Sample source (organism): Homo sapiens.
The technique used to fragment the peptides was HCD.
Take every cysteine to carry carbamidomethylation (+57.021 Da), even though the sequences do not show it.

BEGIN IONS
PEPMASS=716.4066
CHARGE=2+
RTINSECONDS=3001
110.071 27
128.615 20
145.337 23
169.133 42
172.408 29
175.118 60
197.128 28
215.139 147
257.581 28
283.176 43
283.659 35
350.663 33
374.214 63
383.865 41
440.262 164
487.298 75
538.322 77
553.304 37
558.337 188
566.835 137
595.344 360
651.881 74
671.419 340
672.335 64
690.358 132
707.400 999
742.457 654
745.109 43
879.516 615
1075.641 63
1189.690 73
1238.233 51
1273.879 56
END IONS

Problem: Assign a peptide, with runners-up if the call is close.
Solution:
- ELGGPVHALAIQAR [confident]

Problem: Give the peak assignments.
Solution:
mz,ion
175.118,y_1
374.214,y_3
487.298,y_4
558.337,y_5
671.419,y_6
742.457,y_7
879.516,y_8
440.262,y_8++
1075.641,y_10
538.322,y_10++
566.835,y_11++
1189.690,y_12
595.344,y_12++
651.881,y_13++
553.304,b_6
690.358,b_7
215.139,a_2
707.400,precursor-H2O++
169.133,PV-CO internal
197.128,PV internal
110.071,imm. H

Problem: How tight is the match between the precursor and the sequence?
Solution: From the calculated m/z, 716.4070, an error of -0.5 ppm follows.

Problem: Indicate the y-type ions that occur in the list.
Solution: y1, y3, y4, y5, y6, y7, y8, y10, y11, y12 and y13.

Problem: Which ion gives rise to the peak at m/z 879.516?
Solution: The m/z 879.516 peak is y_8, meaning the last 8 residues (HALAIQAR), charge 1+.